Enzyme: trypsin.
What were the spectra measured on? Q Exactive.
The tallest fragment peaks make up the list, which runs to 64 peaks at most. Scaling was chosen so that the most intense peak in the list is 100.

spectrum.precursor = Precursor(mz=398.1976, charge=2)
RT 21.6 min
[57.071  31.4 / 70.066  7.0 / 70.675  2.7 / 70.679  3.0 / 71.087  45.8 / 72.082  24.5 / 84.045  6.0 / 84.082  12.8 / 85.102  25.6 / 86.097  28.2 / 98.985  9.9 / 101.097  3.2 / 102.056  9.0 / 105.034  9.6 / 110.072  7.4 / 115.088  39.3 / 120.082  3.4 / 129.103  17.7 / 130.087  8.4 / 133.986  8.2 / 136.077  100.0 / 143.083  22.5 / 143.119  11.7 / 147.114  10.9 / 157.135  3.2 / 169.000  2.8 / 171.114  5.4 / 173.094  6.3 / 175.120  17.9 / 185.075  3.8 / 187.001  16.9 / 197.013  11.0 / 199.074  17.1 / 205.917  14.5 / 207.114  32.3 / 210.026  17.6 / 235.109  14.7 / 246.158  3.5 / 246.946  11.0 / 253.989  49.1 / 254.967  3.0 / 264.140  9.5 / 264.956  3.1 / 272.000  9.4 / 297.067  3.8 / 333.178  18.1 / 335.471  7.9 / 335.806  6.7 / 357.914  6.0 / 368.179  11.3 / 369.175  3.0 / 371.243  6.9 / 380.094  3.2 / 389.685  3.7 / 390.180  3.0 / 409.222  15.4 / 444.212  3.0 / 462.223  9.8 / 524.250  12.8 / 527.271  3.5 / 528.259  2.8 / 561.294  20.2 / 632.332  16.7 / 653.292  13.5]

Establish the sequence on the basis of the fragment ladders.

The precursor has m/z 398.1976 and charge 2+, which gives a neutral mass of 794.381 Da.

y ladder, starting at 19.018 for water plus a proton, read from the C-terminus:
y1 147.114: +128.096 = K
y ion 333.178: +186.064 = a gap that may be W, or A + D, or E + G (this step gives no order)
y ion 462.223: +129.045 = E
y ion 561.294: +99.071 = V
y ion 632.332: +71.038 = A
Gap from the last y ion to MH+: 163.06 = Y

Together the steps give YAVE<186.064>K, with each open stretch written as its mass.

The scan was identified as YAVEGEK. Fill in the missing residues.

- GE: calculated 186.064, observed 186.064
Calculated mass 794.381 Da; observed 794.381 Da.

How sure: firm
Ions assigned: 147.114 -> y1; 333.178 -> y3; 462.223 -> y4; 561.294 -> y5; 632.332 -> y6; 235.109 -> b2; 129.103 -> y1-H2O; 130.087 -> y1-NH3; 444.212 -> y4-H2O; 207.114 -> a2; 389.685 -> precursor-NH3(2+); 72.082 -> imm(V); 84.045 -> imm(E-H2O); 84.082 -> imm(K-NH3); 102.056 -> imm(E); 136.077 -> imm(Y)